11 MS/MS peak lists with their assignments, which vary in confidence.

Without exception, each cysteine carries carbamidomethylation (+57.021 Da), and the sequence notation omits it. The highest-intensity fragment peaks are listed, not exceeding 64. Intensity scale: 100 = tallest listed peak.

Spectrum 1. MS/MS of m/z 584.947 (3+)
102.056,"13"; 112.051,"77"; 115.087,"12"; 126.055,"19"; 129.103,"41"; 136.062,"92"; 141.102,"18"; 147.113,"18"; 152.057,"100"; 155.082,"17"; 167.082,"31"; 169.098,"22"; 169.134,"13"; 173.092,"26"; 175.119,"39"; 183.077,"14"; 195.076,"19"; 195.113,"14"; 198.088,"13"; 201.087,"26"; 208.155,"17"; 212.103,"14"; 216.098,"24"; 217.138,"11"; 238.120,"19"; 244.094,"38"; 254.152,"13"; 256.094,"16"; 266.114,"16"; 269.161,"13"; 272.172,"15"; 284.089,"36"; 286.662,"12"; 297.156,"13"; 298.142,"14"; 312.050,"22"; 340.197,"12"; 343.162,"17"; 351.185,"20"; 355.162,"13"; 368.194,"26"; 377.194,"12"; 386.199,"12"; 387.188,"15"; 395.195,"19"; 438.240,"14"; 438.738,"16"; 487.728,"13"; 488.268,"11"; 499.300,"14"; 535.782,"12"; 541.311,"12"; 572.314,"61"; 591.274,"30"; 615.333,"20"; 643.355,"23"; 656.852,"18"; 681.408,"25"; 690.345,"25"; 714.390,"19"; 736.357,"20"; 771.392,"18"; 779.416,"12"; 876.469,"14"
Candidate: AGSVAPSAS[+79.9663]GATAAPVNSR picked at isotope +2 [45%]; else AGSVAPSASGAT[+79.9663]AAPVNSR picked at isotope +2 [25%]; else AGSVAPS[+79.9663]ASGATAAPVNSR picked at isotope +2 [20%]
Protein: Nuclear condensin complex subunit 3 (NCU06216, Q7SBA7) | Position in protein: 1025-1043
Identified fragments, taking the likeliest candidate: y_1 (175.12), b_3-18 (198.09), b_3 (216.10), y_5^2+ (286.66), b_4-18 (297.16), b_5-18 (368.19), b_5 (386.20), y_5 (572.31), y_12^2+ (591.27), y_6 (643.36), y_7 (714.39)

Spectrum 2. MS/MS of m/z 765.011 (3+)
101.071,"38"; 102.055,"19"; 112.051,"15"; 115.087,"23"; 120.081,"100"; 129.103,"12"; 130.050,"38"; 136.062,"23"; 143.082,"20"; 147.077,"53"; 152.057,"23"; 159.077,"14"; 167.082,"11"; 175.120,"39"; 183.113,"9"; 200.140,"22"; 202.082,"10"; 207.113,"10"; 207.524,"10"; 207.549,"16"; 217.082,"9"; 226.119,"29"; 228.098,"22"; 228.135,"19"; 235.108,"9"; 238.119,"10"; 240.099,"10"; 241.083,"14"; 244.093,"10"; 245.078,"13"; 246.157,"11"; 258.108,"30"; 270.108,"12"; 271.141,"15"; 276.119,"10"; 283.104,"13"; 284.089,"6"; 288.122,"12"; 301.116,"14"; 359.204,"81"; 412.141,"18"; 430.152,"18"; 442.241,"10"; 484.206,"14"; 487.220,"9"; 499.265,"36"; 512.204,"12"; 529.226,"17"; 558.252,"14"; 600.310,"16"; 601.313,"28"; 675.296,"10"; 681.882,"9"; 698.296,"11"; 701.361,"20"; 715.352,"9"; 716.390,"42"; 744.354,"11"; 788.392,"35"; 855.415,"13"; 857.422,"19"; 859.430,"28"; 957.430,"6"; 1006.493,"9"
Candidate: AAQSEALNSASASFASTTGT[+79.9663]PSR picked at isotope +1 [98%]
Backbone bonds with an ion: 8 of 22 | Protein: Cell division control protein (NCU02776, Q7SE18) | Position in protein: 538-560
Identified fragments: Imm-Q (101.07), Imm-E (102.06), a_2 (115.09), Imm-F (120.08), b_2 (143.08), y_1 (175.12), SEA-18 internal (270.11), b_3 (271.14), SEA internal (288.12), y_3 (359.20), y_4-98 (442.24), b_5 (487.22), y_5-98 (499.27), b_6 (558.25), y_6-98 (600.31), y_6-98 M+1 (601.31), y_13^2+ (675.30), y_6 (698.30), y_7-98 (701.36), y_8-98 (788.39), y_9-98 (859.43), y_10-98 (1006.49)

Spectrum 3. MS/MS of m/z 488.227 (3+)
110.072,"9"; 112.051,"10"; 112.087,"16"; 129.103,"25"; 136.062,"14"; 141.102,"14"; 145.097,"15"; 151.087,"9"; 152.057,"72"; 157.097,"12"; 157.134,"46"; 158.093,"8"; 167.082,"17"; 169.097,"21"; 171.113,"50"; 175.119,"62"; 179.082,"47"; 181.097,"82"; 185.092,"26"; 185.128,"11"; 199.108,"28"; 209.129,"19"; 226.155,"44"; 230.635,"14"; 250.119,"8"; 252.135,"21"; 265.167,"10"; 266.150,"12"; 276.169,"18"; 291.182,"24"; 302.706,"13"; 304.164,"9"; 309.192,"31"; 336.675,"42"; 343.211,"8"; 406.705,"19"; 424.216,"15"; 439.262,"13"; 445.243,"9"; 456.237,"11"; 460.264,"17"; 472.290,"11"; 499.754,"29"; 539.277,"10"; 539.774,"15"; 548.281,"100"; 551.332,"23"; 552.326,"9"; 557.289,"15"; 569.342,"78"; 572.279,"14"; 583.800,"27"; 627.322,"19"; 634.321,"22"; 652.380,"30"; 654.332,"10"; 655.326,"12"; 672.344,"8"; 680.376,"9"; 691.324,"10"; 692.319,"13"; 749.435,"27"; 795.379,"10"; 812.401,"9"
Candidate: PTAPSVGT[+79.9663]PDRER [98%]
Backbone bonds with an ion: 5 of 12 | Protein: GYF domain-containing protein (NCU09657, Q7S266) | Position in protein: 545-557
Identified fragments: Imm-R-17 (112.09), VG-28 internal (129.10), AP-28 internal (141.10), VG internal (157.10), y_1-17 (158.09), PS-18 internal (167.08), AP internal (169.10), a_2 (171.11), y_1 (175.12), b_2-18 (181.10), PS internal (185.09), b_2 (199.11), y_3^2+ (230.64), b_3-18 (252.14), y_2 (304.16), y_5^2+ (336.68), y_7-98^2+ (406.71), y_8-98^2+ (456.24), y_3 (460.26), y_9-98^2+ (499.75), y_10-98^2+ (548.28), y_11-98^2+ (583.80), y_12-98^2+ (634.32), y_5-18 (654.33), y_5 (672.34), y_7-98 (812.40)

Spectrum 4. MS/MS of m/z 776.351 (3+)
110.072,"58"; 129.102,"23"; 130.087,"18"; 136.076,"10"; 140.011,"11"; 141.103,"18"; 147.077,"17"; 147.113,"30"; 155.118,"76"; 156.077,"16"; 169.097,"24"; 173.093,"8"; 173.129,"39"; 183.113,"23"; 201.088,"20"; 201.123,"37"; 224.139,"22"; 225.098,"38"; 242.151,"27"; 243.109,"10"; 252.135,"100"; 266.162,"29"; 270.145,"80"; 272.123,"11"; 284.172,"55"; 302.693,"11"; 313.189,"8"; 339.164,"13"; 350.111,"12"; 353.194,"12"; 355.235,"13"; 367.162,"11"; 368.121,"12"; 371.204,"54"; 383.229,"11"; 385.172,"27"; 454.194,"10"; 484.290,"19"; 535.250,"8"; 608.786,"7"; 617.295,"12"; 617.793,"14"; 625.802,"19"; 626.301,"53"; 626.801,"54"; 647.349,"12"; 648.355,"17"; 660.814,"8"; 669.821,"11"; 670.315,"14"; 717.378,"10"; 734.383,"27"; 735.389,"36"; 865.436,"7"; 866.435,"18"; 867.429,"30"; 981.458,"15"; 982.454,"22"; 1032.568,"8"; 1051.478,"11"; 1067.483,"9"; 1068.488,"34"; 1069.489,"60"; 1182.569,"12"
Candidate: unassigned

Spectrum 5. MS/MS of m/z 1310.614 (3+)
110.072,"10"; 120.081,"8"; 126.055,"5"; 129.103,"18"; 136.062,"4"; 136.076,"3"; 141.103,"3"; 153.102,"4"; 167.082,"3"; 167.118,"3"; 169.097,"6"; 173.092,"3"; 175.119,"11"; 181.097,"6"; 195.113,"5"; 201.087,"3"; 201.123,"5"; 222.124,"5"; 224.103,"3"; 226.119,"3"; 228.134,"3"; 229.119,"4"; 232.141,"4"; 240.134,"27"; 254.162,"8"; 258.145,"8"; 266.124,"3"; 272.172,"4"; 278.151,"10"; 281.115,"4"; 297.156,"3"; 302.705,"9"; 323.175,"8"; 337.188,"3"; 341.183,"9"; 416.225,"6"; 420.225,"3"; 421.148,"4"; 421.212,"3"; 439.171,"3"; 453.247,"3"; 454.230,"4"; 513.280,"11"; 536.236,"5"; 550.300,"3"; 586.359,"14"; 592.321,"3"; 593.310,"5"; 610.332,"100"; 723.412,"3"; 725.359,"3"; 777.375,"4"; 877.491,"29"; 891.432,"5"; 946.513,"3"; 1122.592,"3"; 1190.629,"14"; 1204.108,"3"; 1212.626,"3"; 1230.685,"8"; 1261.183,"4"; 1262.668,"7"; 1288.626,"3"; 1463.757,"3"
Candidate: EKT[+79.9663]PPPEDAAVNPLHQTLAYDATTPFS[+79.9663]PGLPPPSGR picked at isotope +1 [85%]
Backbone bonds with an ion: 9 of 35 | Protein: RNA recognition motif-containing protein (NCU02950, Q7SHF4) | Position in protein: 236-271
Identified fragments: Imm-H (110.07), Imm-F (120.08), Imm-Y (136.08), PP-28 internal (167.12), AT internal (173.09), y_1 (175.12), PP internal (195.11), y_2 (232.14), b_2-18 (240.13), b_2 (258.15), HQ internal (266.12), y_6-17^2+ (297.16), b_3-98 (341.18), y_4 (416.23), b_3-18 (421.15), PPPE internal (421.21), y_5 (513.28), PPPED internal (536.24), y_6-18 (592.32), y_6-17 (593.31), y_6 (610.33), y_7 (723.41), y_9 (877.49), y_10-98 (946.51), y_12-98 (1190.63), y_12 (1288.63), y_15-98 (1463.76)

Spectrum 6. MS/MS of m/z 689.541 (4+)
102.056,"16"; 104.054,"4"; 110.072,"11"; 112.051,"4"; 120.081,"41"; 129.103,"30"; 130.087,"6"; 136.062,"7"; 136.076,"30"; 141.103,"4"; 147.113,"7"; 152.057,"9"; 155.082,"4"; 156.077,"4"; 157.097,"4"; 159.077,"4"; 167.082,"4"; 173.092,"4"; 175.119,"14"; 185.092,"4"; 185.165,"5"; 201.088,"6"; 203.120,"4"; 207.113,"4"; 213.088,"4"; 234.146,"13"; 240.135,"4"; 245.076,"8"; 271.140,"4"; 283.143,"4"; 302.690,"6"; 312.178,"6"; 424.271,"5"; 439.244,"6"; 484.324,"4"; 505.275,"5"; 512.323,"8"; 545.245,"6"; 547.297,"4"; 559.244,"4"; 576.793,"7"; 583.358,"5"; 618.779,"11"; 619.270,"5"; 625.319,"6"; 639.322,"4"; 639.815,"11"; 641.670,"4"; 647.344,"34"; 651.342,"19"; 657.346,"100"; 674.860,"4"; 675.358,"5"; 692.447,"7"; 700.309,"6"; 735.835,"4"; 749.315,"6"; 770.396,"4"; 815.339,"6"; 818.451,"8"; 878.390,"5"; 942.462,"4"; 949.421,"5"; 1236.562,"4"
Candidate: KLNGVAEDDEDAYFS[+79.9663]AAEEDRDSK picked at isotope +1 [99%]
Backbone bonds with an ion: 8 of 23 | Protein: Peroxisomal ATPase PEX6 (pex-6, Q7SGP2) | Position in protein: 265-288
Identified fragments: Imm-E (102.06), Imm-F (120.08), y_1-18 (129.10), y_1-17 (130.09), Imm-Y (136.08), y_1 (147.11), y_2 (234.15), NGV internal (271.14), a_5 (484.32), y_4 (505.28), b_5 (512.32), y_10-98^2+ (545.25), b_6 (583.36), y_11-98^2+ (618.78), y_12-98^2+ (700.31), y_13-98^2+ (735.84), y_7 (878.39), b_9 (942.46), y_8 (949.42), y_11-98 (1236.56)

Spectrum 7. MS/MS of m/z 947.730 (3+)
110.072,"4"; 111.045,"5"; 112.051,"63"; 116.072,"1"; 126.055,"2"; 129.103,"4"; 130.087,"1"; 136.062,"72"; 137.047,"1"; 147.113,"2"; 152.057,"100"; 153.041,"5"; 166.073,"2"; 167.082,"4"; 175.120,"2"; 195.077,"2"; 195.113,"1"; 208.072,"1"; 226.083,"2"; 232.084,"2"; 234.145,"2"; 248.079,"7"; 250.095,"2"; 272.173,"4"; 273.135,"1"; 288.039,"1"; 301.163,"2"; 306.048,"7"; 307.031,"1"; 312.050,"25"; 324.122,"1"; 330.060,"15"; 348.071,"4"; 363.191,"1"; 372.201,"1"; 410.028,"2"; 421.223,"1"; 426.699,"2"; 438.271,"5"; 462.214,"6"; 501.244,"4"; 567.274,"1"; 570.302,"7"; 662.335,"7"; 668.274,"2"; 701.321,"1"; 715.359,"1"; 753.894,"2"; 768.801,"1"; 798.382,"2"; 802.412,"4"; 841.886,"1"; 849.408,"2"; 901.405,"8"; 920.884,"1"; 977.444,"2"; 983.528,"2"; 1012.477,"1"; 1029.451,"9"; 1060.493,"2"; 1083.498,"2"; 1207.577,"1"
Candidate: ADSARPSTDQPS[+79.9663]PENTEDEAPTTESK picked at isotope +1 [75%]; else ADSARPSTDQPSPENT[+79.9663]EDEAPTTESK picked at isotope +1 [10%]
Protein: TATA element modulatory factor 1 TATA binding domain-containing protein (NCU02968, Q1K951) | Position in protein: 176-201
Identified fragments, taking the likeliest candidate: y_1-18 (129.10), y_1-17 (130.09), y_1 (147.11), y_2 (234.15), y_3 (363.19), b_5 (501.24), y_6 (662.34), y_7-18 (715.36), b_9 (901.41), y_9 (977.44), b_10 (1029.45)

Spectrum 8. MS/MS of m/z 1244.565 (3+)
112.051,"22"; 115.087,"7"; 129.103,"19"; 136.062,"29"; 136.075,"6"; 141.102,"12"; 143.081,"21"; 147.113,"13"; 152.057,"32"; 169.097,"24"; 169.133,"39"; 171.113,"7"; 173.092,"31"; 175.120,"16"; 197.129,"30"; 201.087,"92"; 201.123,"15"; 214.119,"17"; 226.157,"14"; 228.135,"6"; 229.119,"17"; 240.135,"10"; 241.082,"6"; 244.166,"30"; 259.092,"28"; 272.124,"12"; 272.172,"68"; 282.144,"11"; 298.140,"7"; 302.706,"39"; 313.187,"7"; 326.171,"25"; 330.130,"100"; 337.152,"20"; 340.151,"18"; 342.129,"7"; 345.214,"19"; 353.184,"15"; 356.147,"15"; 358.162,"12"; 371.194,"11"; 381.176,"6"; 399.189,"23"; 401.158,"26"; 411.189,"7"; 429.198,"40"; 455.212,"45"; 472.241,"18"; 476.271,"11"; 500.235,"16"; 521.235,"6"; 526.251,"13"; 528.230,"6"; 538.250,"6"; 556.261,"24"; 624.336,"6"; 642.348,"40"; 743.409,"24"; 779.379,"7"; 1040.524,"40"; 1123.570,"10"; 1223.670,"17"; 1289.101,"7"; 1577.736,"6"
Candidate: AEEVAPVEETPATEEPAAKEEATET[+79.9663]PAETPAETPK picked at isotope +2 [70%]; else AEEVAPVEET[+79.9663]PATEEPAAKEEATETPAETPAETPK picked at isotope +2 [10%]; else AEEVAPVEETPATEEPAAKEEAT[+79.9663]ETPAETPAETPK picked at isotope +2 [10%]
Protein: Methyltransferase (NCU05301, Q7S8Z9) | Position in protein: 572-606
Identified fragments, taking the likeliest candidate: y_1-18 (129.10), y_1 (147.11), a_2 (173.09), b_2 (201.09), y_2-18 (226.16), y_4-17^2+ (229.12), PAA internal (240.14), y_2 (244.17), EPA internal (298.14), PVE internal (326.17), b_3 (330.13), EEV-18 internal (340.15), y_3 (345.21), EEP internal (356.15), EEV internal (358.16), TPAT internal (371.19), ETPA internal (399.19), b_4-18 (411.19), b_4 (429.20), PVEE internal (455.21), y_9^2+ (472.24), b_5 (500.24), PATEE internal (528.23), PVEET internal (556.26), y_6-18 (624.34), y_6 (642.35), y_10 (1040.52), y_11-98 (1123.57)

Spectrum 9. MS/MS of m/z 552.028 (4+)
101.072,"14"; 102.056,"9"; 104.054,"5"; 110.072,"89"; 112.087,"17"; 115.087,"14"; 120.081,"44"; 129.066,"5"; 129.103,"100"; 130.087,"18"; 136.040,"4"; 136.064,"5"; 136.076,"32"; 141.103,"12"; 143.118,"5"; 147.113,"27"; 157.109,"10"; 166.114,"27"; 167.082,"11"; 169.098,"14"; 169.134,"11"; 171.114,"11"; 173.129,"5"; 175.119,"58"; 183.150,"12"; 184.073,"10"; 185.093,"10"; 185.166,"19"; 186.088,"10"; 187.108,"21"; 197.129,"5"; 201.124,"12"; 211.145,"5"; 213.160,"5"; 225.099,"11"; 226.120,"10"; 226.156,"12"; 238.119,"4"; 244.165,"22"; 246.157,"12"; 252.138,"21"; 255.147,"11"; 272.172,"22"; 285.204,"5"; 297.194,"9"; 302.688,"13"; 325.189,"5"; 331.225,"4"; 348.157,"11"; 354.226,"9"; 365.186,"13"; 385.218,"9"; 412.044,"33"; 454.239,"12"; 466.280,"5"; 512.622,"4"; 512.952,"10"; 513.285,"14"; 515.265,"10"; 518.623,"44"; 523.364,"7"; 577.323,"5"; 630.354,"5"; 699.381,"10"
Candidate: not identified

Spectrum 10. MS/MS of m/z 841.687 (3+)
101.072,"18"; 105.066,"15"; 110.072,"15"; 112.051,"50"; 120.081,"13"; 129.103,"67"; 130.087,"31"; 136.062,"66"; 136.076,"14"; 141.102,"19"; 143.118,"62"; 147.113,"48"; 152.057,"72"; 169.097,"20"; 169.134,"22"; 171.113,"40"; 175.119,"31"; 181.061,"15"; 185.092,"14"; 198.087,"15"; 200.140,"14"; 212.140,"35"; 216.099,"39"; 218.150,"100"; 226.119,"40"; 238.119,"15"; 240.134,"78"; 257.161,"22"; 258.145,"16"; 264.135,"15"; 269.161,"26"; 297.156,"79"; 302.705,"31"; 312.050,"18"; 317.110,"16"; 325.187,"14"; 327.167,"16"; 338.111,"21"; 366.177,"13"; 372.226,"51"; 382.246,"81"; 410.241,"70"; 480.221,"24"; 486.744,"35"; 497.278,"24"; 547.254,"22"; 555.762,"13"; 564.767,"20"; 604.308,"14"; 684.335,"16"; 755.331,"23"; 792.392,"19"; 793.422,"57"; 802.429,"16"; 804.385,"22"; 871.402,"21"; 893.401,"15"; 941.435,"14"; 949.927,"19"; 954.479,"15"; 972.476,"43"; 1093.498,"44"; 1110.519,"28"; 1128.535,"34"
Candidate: GLS[+79.9663]GLSQSNDASVSS[+79.9663]PAAERDDAK picked at isotope +1 [25%]; else GLSGLSQSNDAS[+79.9663]VSS[+79.9663]PAAERDDAK picked at isotope +1 [15%]; else GLSGLSQS[+79.9663]NDASVSS[+79.9663]PAAERDDAK picked at isotope +1 [15%]; else GLSGLS[+79.9663]QSNDASVSS[+79.9663]PAAERDDAK picked at isotope +1 [15%]
Identified fragments, taking the likeliest candidate: Imm-Q (101.07), y_1-18 (129.10), y_1-17 (130.09), a_2 (143.12), y_1 (147.11), b_2 (171.11), y_2-18 (200.14), y_2 (218.15), b_3-98 (240.13), GLS internal (258.15), b_4-98 (297.16), SND internal (317.11), b_3 (338.11), b_5-98 (410.24), y_9^2+ (486.74), y_11-98^2+ (564.77), y_5 (604.31), y_7 (804.39), b_10-98 (941.44), y_9 (972.48), y_11-98 (1128.54)

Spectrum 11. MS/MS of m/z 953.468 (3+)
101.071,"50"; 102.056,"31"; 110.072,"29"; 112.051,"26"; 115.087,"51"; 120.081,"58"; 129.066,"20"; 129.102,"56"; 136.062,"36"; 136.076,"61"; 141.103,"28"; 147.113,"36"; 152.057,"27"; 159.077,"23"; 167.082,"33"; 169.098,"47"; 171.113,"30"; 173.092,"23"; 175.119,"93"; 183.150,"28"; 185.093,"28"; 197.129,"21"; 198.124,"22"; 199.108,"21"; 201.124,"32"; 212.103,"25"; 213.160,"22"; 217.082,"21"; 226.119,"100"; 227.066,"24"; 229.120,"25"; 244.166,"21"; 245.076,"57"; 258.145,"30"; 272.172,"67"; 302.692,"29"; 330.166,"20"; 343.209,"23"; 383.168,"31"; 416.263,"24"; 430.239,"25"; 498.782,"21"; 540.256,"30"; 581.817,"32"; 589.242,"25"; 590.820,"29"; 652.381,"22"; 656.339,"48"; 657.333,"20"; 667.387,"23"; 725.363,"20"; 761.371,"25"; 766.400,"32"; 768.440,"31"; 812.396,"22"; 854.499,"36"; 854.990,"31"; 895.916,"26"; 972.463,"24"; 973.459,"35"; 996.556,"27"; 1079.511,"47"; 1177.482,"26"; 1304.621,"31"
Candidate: QRAPTITIDTTAVSPQPQES[+79.9663]PESAPR picked at isotope +1 [90%]
Backbone bonds with an ion: 9 of 25 | Protein: Calcium-transporting ATPase (nca-2, Q1K6I5) | Position in protein: 21-46
Identified fragments: a_1 (101.07), Imm-E (102.06), y_1 (175.12), AVS internal (258.15), y_2 (272.17), TID internal (330.17), y_3 (343.21), y_4 (430.24), b_9^2+ (498.78), y_10-98^2+ (540.26), y_10^2+ (589.24), b_11-18^2+ (590.82), y_6 (656.34), b_6 (667.39), y_7-98 (725.36), b_7 (768.44), b_9 (996.56), y_10-98 (1079.51), y_10 (1177.48), y_12-98 (1304.62)

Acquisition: The sample under study is from Neurospora crassa. The digestion used trypsin. Instrument = Q Exactive.